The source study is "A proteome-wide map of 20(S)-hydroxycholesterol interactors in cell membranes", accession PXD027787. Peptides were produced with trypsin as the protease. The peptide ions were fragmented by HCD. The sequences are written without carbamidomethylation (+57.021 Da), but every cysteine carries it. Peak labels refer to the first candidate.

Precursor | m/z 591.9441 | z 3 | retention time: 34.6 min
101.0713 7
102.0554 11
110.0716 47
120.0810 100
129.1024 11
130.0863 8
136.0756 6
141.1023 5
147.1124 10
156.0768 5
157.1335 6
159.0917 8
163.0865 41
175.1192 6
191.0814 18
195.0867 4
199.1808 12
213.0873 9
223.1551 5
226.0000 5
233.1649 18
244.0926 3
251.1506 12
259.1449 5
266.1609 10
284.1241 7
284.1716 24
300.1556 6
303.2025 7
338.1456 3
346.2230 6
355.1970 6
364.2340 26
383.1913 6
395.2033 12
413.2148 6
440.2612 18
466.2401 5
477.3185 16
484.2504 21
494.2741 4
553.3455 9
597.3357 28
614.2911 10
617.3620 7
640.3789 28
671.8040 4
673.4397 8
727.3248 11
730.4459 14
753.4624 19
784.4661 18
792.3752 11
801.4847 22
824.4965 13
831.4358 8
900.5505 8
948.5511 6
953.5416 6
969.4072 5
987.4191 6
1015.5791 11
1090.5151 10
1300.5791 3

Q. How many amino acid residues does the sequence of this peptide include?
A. 15 residues in total.

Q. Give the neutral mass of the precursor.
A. Multiplying (m/z − 1.00728) by 3 gives a neutral mass of 1772.810 Da.

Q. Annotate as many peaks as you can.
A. 147.1124 (y1 +K), 284.1716 (y2 +H), 413.2148 (y3 +E), 484.2504 (y4 +A), 597.3357 (y5 +L), 831.4358 (y7 +SF), 1090.5151 (y10 +GSD), 614.2911 (y11++ +H), 671.8040 (y12++ +D), 792.3752 (y14++ +LQ), 191.0814 (b1 +[+43.0058]-F), 129.1024 (y1-H2O), 130.0863 (y1-NH3), 266.1609 (y2-H2O), 395.2033 (y3-H2O), 466.2401 (y4-H2O), 727.3248 (y13-NH3++), 163.0865 (a1), 195.0867 (internal-HG), 244.0926 (internal-QD), 338.1456 (internal-AEH), 101.0713 (Imm-Q), 102.0554 (Imm-E), 110.0716 (Imm-H), 120.0810 (Imm-F)

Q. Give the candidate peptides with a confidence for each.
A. [+43.0058]-FLQDHGSDSFLAEHK (90%)

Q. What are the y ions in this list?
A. y1, y2, y3, y4, y5, y7, y10, y11, y12 and y14.

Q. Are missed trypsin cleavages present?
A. None present.

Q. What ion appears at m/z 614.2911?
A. At m/z 614.2911: y11++, corresponding to the last 11 residues (HGSDSFLAEHK), charge 2+.